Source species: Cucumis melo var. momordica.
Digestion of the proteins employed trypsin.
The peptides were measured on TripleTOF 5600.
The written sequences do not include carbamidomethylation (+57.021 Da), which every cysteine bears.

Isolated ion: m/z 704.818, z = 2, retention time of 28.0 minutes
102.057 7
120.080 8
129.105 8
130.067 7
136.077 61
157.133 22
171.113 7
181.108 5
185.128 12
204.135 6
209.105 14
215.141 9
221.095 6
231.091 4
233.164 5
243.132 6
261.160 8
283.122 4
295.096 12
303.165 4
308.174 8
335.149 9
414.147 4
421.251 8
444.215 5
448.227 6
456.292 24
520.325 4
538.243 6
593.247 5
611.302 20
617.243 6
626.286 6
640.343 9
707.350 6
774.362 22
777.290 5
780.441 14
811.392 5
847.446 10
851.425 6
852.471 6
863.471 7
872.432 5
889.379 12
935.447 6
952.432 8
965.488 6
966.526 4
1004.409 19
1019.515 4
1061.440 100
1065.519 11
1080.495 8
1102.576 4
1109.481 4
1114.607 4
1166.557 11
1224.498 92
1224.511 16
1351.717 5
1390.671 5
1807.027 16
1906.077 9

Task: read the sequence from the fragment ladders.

In neutral form, the 2+ precursor at m/z 704.818 has a mass of 1407.621 Da.

The y series is read from the C-terminus and starts from water plus a proton (19.018):
y2 335.149: +316.131 = perhaps C(+57.02) + R (order unknown)
y3 448.227: +113.078 = L/I
y4 611.302: +163.075 = Y
y5 774.362: +163.060 = Y
y6 889.379: +115.017 = D
y7 1004.409: +115.030 = D
y8 1061.440: +57.031 = G
y9 1224.498: +163.058 = Y
MH+ exceeds the last y ion by 184.13, corresponding to perhaps A + L/I (order unknown)

The steps fix <gap 184.13>YGDDYYL<gap 316.131>, where a mass stands for residues that they leave open. Each L may be isoleucine.

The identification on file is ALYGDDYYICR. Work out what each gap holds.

AL accounts for the 184.13 gap (calc. 184.121).
C[+57.0215]R accounts for the 316.131 gap (calc. 316.132).
Peptide mass: 1407.613 Da (calculated).

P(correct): 99%
Fragment ions:
136.077  Y immonium
157.133  a(2)
185.128  b(2)
335.149  y(2)
448.227  y(3)
611.302  y(4)
774.362  y(5)
889.379  y(6)
1004.409  y(7)
1061.440  y(8)
1224.498  y(9)